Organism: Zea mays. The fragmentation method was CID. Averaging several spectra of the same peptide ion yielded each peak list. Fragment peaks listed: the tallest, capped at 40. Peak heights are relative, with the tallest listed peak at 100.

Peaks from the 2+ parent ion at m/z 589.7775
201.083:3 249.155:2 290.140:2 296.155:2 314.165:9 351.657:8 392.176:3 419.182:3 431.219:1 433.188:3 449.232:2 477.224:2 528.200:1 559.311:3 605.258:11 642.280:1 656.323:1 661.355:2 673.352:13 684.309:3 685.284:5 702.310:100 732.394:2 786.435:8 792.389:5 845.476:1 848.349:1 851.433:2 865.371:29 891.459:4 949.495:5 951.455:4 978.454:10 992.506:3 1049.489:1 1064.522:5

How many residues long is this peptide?
It contains 9 residues.

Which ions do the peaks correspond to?
ion	m/z
b2	201.083
y2	290.140
b3-H2O	296.155
b3	314.165
y5(2+)	351.657
y3	419.182
y6(2+)	433.188
a4	449.232
b4	477.224
int. PWED	528.200
y4	605.258
y5-NH3	685.284
y5	702.310
y6-NH3	848.349
y6	865.371
y7	978.454
y8	1049.489

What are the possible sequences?
EALYPWEDR - near certain

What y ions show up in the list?
y2, y3, y4, y5, y6, y7 and y8.